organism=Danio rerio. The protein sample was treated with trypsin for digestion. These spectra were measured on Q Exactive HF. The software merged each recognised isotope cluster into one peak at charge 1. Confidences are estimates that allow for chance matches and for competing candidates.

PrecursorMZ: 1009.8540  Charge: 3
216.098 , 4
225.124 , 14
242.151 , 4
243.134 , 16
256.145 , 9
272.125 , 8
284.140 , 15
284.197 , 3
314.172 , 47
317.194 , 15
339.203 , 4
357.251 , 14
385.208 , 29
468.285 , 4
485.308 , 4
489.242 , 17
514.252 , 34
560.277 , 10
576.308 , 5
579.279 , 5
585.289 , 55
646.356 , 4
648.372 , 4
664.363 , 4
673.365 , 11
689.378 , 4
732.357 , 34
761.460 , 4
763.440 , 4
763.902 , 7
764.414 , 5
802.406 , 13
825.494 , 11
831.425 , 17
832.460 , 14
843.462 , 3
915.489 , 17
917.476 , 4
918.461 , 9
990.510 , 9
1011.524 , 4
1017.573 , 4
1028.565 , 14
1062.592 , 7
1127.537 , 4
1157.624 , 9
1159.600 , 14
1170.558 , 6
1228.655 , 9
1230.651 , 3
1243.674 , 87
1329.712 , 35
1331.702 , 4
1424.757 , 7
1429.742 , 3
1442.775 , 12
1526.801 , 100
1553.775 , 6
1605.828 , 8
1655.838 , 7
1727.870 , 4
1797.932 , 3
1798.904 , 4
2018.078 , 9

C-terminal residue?
K, that is, lysine.

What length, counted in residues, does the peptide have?
It contains 28 residues.

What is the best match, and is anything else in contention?
[Acetyl]-SLAAEAFVSQIAAAEPWPENAALYQPLK [confident, 99%]

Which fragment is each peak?
ion	m/z
internal-SQ	216.098
b2-H2O+	225.124
internal-QI	242.151
b2+	243.134
internal-PW-CO	256.145
internal-AAE	272.125
internal-PW	284.140
b3+	314.172
internal-QPL	339.203
y3+	357.251
b4+	385.208
y4-NH3+	468.285
y4+	485.308
b5+	514.252
b6+	585.289
y5+	648.372
b7+	732.357
y6+	761.460
y13++	763.902
b8+	831.425
b9+	918.461
y9+	1017.573
b11+	1159.600
y11+	1243.674
y12+	1429.742
y13+	1526.801
y14+	1655.838
y16+	1797.932

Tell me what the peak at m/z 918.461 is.
Peak at m/z 918.461, assigned b9+: the first 9 residues (SLAAEAFVS), charge 1+.

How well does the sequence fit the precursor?
m/z calculated: 1009.8536. Resulting error: +0.4 ppm.